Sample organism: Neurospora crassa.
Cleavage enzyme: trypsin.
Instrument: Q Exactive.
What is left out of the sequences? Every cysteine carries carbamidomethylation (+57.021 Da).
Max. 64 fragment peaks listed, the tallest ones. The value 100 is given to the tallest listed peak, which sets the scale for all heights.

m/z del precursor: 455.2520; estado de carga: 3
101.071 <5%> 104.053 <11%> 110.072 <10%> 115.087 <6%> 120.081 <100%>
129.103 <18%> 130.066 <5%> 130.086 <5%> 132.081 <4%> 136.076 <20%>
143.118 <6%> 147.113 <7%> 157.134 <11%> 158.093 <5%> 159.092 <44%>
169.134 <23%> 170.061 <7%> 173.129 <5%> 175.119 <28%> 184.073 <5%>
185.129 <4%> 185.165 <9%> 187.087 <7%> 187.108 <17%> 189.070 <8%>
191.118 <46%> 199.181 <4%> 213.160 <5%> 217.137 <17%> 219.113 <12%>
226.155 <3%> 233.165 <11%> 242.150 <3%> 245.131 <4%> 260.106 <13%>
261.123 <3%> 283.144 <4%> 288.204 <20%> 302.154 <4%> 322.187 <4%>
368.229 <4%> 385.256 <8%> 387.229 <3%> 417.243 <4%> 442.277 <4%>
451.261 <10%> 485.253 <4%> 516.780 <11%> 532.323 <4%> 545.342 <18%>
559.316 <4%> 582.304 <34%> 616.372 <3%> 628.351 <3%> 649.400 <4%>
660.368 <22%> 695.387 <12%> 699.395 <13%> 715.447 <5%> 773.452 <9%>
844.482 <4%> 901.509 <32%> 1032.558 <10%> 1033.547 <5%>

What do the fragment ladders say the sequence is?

The precursor ion (m/z 455.2520, charge 3+) has a neutral mass of 1362.734 Da.

y-ion ladder, read starting at the C-terminus, from H2O plus a proton (19.018):
y1 175.119: +156.101 = R
y2 288.204: +113.085 = L/I
y3 417.243: +129.039 = E
y4 545.342: +128.099 = K
y5 660.368: +115.026 = D
y6 773.452: +113.084 = L/I
y7 844.482: +71.030 = A
y8 901.509: +57.027 = G
y9 1032.558: +131.049 = M
From: last y ion; to: whole peptide (MH+); difference: 331.18 = a stretch of undetermined residues

Result: [331.18 Da]MGALDKELR, incomplete where a mass is shown. Mass does not tell L from I, so L stands for either.

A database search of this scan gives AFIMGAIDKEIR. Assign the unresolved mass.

AFI accounts for the 331.18 gap (calc. 331.190).
Total: 1362.733 Da calculated, 1362.734 Da from the precursor.

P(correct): 99%
Annotation:
104.053: imm M
120.081: imm F
157.134: internal AI-CO
158.093: y(1)-NH3
175.119: y(1)
185.129: internal AI
189.070: internal MG
191.118: a(2)
217.137: internal IM-CO
219.113: b(2)
242.150: internal GAI
245.131: internal IM
260.106: internal MGA
288.204: y(2)
302.154: internal IMG
387.229: y(6)^2
417.243: y(3)
451.261: y(8)^2
516.780: y(9)^2
545.342: y(4)
660.368: y(5)
773.452: y(6)
844.482: y(7)
901.509: y(8)
1032.558: y(9)